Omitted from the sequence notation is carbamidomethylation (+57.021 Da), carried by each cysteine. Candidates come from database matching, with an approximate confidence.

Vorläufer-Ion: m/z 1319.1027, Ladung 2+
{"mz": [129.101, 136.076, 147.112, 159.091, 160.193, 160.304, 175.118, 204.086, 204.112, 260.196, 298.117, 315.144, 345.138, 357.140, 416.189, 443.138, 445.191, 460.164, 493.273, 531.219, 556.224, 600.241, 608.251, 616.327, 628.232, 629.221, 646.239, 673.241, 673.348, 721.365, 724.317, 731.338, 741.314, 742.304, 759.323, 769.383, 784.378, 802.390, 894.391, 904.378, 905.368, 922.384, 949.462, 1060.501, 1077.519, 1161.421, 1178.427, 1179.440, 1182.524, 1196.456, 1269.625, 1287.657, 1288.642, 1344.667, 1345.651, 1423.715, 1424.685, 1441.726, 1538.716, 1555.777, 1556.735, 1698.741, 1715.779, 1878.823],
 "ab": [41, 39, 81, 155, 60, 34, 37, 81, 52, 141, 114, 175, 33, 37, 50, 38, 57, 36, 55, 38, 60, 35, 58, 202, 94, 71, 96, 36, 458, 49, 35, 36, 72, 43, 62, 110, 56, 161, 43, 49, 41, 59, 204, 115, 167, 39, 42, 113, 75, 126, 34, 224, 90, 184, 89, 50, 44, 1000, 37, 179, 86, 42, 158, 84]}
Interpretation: WQTDDLYCNPGPIQFEGPGSDIK (confidence 0.99)
PTMs: only the fixed ones
Mass error: +2.1 ppm
Matched intensity: 85%
Backbone bonds with an ion: 17 of 22
Organism: Marchantia polymorpha
Observed mass: 2636.191 Da
Residues whose order the peaks leave open: W1-Q2, P12-I13, P18-D21
Assigned peaks:
129.101 y1-H2O
136.076 immonium Y
147.112 y1
159.091 immonium W
260.196 y2
298.117 b2-NH3
315.144 b2
345.138 internal QTD
357.140 internal PGSD
416.189 b3
445.191 internal TDDL
460.164 internal QTDD
493.273 internal PGPIQ
531.219 b4
616.327 y6
628.232 b5-H2O
629.221 b5-NH3
646.239 b5
673.348 y7
721.365 y14++
741.314 b6-H2O
742.304 b6-NH3
759.323 b6
769.383 y15-H2O++
784.378 y8-H2O
802.390 y8
894.391 a7
904.378 b7-H2O
905.368 b7-NH3
922.384 b7
949.462 y9
1060.501 y10-NH3
1077.519 y10
1178.427 b9-H2O
1179.440 b9-NH3
1196.456 b9
1269.625 y12-H2O
1287.657 y12
1344.667 y13
1423.715 y14-H2O
1424.685 y14-NH3
1441.726 y14
1538.716 y15-NH3
1555.777 y15
1698.741 y16-NH3
1715.779 y16
1878.823 y17

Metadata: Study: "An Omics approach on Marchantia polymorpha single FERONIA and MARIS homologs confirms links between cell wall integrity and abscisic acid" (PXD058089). The sample material stems from Marchantia polymorpha. The sample: run type: fraction series; material: thallus with rhizoids; pooled conditions: Tak-1, Tak-2, Mpfer-1, Mpmri-1; extract: strong cation exchange fractionation; fraction: SCX fraction 6. The protease here was trypsin. Measured on Q Exactive Plus (HCD).